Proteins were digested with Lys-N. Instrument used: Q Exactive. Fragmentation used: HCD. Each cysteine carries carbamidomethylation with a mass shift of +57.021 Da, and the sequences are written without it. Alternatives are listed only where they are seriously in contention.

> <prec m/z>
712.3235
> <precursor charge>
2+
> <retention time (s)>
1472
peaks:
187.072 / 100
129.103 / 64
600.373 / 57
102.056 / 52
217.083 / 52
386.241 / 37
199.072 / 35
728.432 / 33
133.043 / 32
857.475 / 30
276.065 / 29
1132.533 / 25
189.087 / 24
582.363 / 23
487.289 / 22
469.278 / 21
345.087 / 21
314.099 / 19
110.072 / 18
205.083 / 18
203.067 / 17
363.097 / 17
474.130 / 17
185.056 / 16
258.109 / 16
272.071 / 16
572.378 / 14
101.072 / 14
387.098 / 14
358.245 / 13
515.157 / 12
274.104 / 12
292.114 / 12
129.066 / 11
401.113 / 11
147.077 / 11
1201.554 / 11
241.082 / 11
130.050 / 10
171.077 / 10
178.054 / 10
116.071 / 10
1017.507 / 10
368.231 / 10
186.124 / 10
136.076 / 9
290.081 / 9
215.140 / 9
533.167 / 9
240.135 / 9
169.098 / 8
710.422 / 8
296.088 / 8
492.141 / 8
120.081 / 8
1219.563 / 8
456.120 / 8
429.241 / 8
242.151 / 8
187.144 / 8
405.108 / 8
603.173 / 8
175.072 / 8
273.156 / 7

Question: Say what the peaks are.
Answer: [(205.083, "y2 +EG"), (292.114, "y3 +S"), (186.124, "b2 +KG"), (273.156, "b3 +S"), (386.241, "b4 +I"), (487.289, "b5 +T"), (600.373, "b6 +I"), (728.432, "b7 +Q"), (857.475, "b8 +E"), (429.241, "b8++"), (1017.507, "b9 +C"), (1132.533, "b10 +D"), (1219.563, "b11 +S"), (187.072, "y2-H2O"), (274.104, "y3-H2O"), (169.098, "b2-NH3"), (368.231, "b4-H2O"), (469.278, "b5-H2O"), (582.363, "b6-H2O"), (710.422, "b7-H2O"), (1201.554, "b11-H2O"), (358.245, "a4"), (572.378, "a6"), (345.087, "internal CDS-H2O"), (363.097, "internal CDS"), (387.098, "internal ECD-H2O"), (405.108, "internal ECD"), (492.141, "internal ECDS"), (533.167, "internal QECD"), (101.072, "imm. Q"), (102.056, "imm. E"), (133.043, "imm. C(cam)")]

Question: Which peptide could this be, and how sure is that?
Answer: KGSITIQECDSEG
Match confidence: very high